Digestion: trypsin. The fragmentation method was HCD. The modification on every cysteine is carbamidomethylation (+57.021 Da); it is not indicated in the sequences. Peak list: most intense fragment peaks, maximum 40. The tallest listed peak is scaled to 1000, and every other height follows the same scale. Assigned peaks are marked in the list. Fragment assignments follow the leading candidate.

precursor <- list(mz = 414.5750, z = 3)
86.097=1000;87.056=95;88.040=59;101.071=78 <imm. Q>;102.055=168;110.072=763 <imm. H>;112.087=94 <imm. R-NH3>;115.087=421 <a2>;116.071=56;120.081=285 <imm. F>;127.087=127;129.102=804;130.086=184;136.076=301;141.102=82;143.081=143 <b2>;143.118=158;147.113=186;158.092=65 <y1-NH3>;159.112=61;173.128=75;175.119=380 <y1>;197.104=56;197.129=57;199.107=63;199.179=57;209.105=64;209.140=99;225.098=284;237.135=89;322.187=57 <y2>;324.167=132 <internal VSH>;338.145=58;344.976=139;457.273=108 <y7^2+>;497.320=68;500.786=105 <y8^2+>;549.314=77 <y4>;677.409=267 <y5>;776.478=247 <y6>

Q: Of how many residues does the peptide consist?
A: Residue count: 11.

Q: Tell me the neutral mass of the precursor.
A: Result 1240.703 Da; calc: (m/z − 1.00728) × 3.

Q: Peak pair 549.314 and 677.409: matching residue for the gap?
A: Gap of 128.095 observed, consistent with residue mass 128.095 for lysine (K).

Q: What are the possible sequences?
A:
  AAVSHVKQVFR | 0.99

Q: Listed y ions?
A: y1, y2, y4, y5, y6, y7 and y8.